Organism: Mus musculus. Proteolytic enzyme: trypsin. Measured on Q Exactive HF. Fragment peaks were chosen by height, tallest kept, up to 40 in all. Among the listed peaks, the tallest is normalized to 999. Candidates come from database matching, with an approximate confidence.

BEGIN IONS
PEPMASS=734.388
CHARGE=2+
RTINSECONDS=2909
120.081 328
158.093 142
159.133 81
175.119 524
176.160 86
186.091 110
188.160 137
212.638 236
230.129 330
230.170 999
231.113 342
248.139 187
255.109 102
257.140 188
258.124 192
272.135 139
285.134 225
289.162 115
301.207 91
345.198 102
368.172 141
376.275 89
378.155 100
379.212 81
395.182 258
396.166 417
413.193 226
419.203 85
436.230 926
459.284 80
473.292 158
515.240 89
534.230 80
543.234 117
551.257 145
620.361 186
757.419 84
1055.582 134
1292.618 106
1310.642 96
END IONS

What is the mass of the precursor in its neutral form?
It comes to 1466.761 Da, via (m/z − 1.00728) × 2.

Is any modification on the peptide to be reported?
Yes. What should be reported: a TMT 6/10/11-plex tag on K5.

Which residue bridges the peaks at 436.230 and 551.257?
The gap comes to 115.027. The residue that fits is aspartate (D), residue mass 115.027.

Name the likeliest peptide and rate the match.
1. QFHFK[+229.1629]DFNR (prob. 0.99)

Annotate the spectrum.
120.08  immonium F
158.09  y_1-NH3+
175.12  y_1+
230.17  tag ion
248.14  a_2+
257.14  internal-FH-CO
258.12  b_2-H2O+
272.14  y_2-NH3+
285.13  internal-FH
289.16  y_2+
395.18  b_3-H2O+
396.17  b_3-NH3+
413.19  b_3+
419.20  y_3-NH3+
436.23  y_3+
473.29  internal-K[+229.1629]D
534.23  y_4-NH3+
543.23  b_4-NH3+
551.26  y_4+
620.36  internal-FK[+229.1629]D
757.42  internal-HFK[+229.1629]D
1055.58  y_6+

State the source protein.
Pterin-4-alpha-carbinolamine dehydratase (Pcbd1, P61458), residues 37 to 45.